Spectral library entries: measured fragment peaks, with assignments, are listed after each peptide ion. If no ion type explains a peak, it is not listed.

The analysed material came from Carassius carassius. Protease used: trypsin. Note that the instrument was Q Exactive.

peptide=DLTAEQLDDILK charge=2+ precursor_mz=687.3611
973.514 [100.00%] (y8),
1044.555 [91.41%] (y9),
1145.612 [67.53%] (y10),
201.123 [58.84%] (a2),
844.477 [39.01%] (y7),
716.420 [35.08%] (y6),
229.119 [29.32%] (b2),
312.157 [26.34%] (b3-H2O),
603.335 [22.36%] (y5),
827.455 [21.92%] (y7-NH3),
955.510 [20.87%] (y8-H2O),
383.193 [15.31%] (b4-H2O),
488.309 [14.95%] (y4),
173.092 [13.79%] (internal TA),
330.165 [12.81%] (b3),
826.460 [8.26%] (y7-H2O),
302.133 [4.56%] (internal TAE),
260.196 [4.41%] (y2)
Confidence in the match: very high, 99%

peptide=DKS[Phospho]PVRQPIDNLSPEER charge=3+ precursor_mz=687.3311
1649.856 [100.00%] (y14),
1718.880 [97.66%] (y15-H3PO4),
617.289 [24.65%] (y5),
959.440 [24.01%] (y8),
844.420 [21.19%] (y7),
530.259 [17.08%] (y4),
226.118 [17.06%] (b2-H2O),
244.128 [17.06%] (b2),
1944.969 [8.75%] (y16),
175.119 [8.20%] (y1),
313.151 [7.85%] (b3-H3PO4),
304.160 [7.82%] (y2),
727.371 [6.82%] (y12^2),
502.288 [3.72%] (b9-H3PO4^2),
730.375 [3.53%] (y6),
900.407 [3.17%] (y15-NH3^2),
1169.584 [3.16%] (y10),
608.800 [3.15%] (b10^2),
681.658 [3.11%] (parent-NH3^3),
891.404 [3.08%] (b7),
665.808 [2.50%] (b11^2)
Confidence in the match: very high, 99%